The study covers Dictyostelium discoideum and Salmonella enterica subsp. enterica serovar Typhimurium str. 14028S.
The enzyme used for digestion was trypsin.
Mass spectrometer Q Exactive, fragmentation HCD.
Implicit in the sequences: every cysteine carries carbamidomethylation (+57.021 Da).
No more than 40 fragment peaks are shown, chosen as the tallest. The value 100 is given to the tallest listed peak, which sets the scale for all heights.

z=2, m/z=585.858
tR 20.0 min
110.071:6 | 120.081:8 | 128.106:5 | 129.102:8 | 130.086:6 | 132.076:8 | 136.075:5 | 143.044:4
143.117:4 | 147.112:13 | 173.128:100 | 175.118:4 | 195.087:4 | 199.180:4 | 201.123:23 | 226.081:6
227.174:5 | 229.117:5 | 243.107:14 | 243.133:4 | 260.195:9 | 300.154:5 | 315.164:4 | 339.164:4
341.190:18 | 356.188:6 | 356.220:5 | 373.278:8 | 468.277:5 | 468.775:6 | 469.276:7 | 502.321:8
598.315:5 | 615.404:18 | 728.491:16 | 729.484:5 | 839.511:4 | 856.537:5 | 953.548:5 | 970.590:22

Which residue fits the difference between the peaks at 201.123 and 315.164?
Here the gap is 114.041, a match for asparagine (N) with its residue mass of 114.043.

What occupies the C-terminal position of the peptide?
K (lysine).

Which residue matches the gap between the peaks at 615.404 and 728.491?
Gap 113.087: leucine or isoleucine (L/I), residue mass 113.084.

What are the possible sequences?
SINQLLEILK
Assignment confidence: 0.99

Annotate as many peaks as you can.
173.128 [a2], 201.123 [b2], 970.590 [y8], 615.404 [y5], 728.491 [y6], 243.107 [int(NQ)], 147.112 [y1], 260.195 [y2], 502.321 [y4], 129.102 [y1-H2O], 373.278 [y3], 469.276 [int(INQL)], 130.086 [y1-NH3], 356.188 [int(INQ)], 227.174 [int(LL)], 243.133 [int(LE)], 315.164 [b3], 199.180 [int(LL-CO)]